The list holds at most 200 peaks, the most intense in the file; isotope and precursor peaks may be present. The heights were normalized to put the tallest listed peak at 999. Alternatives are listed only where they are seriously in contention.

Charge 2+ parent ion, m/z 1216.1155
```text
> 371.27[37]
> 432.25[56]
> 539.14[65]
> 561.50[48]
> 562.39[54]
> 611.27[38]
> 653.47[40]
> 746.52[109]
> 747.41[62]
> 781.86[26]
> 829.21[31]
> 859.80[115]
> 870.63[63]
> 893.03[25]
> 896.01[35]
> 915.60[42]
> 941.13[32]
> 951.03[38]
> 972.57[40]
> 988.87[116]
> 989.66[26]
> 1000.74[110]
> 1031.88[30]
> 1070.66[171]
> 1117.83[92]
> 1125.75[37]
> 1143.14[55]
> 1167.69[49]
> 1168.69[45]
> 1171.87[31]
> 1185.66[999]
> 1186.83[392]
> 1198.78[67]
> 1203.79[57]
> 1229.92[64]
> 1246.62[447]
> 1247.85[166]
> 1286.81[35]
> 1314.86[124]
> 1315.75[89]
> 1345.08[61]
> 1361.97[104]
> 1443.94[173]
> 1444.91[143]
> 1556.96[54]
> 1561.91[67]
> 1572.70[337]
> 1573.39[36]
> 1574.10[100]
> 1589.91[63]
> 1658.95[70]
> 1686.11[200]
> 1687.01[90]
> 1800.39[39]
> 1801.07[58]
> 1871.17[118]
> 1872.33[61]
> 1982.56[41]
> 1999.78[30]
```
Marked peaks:
- 561.50: y5
- 746.52: y7
- 859.80: y8
- 988.87: y9
- 1117.83: y10
- 1246.62: y11
- 1361.97: y12
- 1561.91: y14
- 781.86: y14(2+)
- 371.27: b3
- 870.63: b7
- 1070.66: b9
- 1185.66: b10
- 1314.86: b11
- 1443.94: b12
- 1572.70: b13
- 1686.11: b14
- 1871.17: b16
- 1000.74: b17(2+)
- 1229.92: y11-17
- 1167.69: b10-18
- 1286.81: a11
- 747.41: y7 M+1
- 1186.83: b10 M+1
- 1315.75: b11 M+1
- 1444.91: b12 M+1
- 1687.01: b14 M+1
- 1872.33: b16 M+1
Plausible peptides:
- IKELTERAEDEEEINAELTAK - 99%
Error: +1.6 ppm
Bond coverage: 10 of 20
From protein: Myosin-4 (Myh4, Q5SX39)
Position in protein: 923-943
Taxon: Mus musculus

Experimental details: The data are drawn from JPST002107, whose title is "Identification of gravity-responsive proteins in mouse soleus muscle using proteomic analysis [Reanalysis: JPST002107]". The sample analysed here came from Mus musculus. Protein digestion was performed with trypsin. Acquired on LTQ Orbitrap Elite with CID. Fragment masses are of low resolution, good to about 0.5 m/z.